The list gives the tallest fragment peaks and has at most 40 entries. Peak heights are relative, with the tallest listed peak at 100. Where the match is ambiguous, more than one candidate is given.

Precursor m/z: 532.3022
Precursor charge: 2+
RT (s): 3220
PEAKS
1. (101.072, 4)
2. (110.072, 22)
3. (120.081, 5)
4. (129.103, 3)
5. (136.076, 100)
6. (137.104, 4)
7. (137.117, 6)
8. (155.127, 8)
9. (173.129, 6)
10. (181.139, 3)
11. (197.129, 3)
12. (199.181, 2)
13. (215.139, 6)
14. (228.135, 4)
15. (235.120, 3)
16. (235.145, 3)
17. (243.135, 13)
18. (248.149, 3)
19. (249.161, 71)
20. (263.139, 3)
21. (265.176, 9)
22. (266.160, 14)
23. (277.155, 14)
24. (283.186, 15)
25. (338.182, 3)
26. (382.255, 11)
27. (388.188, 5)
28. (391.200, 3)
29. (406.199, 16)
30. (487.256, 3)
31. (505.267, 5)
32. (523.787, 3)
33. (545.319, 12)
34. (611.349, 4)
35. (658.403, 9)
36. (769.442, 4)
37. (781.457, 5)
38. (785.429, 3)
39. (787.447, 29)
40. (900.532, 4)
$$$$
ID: YIEIYVQK[+8.0142]
Confidence: high
Monoisotopic mass: 1062.5841 Da
Cleavages seen: 7 of 7
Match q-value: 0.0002
Precursor neutral mass: 1062.590 Da
Order not fixed by the main ion series: none
Assignments:
101.07 imm(Q)
136.08 imm(Y)
137.12 y1-H2O
155.13 y1
215.14 internal IE-CO
228.14 internal VQ
235.15 internal YV-CO
243.14 internal IE
249.16 a2
263.14 internal YV
265.18 y2-H2O
266.16 y2-NH3
277.16 b2
283.19 y2
382.26 y3
388.19 b3-H2O
391.20 internal YVQ
406.20 b3
505.27 internal EIYV
523.79 parent-NH3^2
545.32 y4
658.40 y5
769.44 y6-H2O
787.45 y6
900.53 y7

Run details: Species sampled: Homo sapiens. Protease: trypsin. MS/MS on Q Exactive, fragmentation by HCD.